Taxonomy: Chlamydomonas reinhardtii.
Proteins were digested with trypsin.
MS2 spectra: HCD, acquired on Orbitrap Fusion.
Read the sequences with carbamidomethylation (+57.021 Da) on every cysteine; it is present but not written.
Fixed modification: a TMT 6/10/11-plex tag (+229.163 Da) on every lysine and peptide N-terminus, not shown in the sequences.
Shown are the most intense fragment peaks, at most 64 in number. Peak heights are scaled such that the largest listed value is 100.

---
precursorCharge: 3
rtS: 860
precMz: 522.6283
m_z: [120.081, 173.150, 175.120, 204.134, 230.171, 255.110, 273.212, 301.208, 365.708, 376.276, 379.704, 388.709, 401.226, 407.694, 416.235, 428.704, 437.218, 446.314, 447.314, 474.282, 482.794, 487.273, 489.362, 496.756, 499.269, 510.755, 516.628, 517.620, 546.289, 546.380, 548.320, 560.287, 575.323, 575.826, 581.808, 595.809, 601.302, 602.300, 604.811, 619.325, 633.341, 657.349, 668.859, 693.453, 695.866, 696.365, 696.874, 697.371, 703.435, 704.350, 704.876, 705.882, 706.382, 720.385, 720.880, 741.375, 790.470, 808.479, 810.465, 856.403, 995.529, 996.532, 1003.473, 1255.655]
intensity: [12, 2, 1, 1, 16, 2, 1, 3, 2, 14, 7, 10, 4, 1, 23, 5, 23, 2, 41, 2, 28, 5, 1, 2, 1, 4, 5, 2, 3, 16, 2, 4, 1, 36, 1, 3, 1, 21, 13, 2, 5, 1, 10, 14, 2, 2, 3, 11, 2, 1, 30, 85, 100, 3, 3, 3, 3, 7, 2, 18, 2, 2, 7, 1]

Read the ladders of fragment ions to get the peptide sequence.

The precursor sits at m/z 522.6283 with charge 3+, so the neutral mass is 1564.863 Da.

y ladder, read from the C-terminal end, beginning with water plus a proton (19.018):
y1 376.276: +357.258 = K(+229.16)
y2 447.314: +71.038 = A
y3 546.380: +99.066 = V
y4 693.453: +147.073 = F
y5 808.479: +115.026 = D
Difference between MH+ and the last y ion: 757.39 = a gap, not read here

Reading from the N-terminal end, the b series starts at a proton (1.007):
b1 301.208: +300.201 = A with the terminal +229.16
b2 416.235: +115.027 = D
b3 487.273: +71.038 = A
b4 602.300: +115.027 = D

Given the precursor mass, the b ion at 602.300 and the y ion at 808.479 break bonds that are 156.10 apart: R

Matched to ADADRDFVAK, 1564.862 Da calc.

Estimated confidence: 0.99
Peak labels:
mz,ion
120.081,imm F
230.171,cleaved tag
273.212,a1
301.208,b1
376.276,y1
379.704,b5++
416.235,b2
428.704,b6-NH3++
437.218,b6++
447.314,y2
474.282,y6-NH3++
482.794,y6++
487.273,b3
510.755,b7++
516.628,parent-H2O+++
546.380,y3
560.287,b8++
575.826,y8++
595.809,b9++
602.300,b4
633.341,y9++
693.453,y4
741.375,b5-NH3
790.470,y5-H2O
808.479,y5
856.403,b6-NH3
1003.473,b7-NH3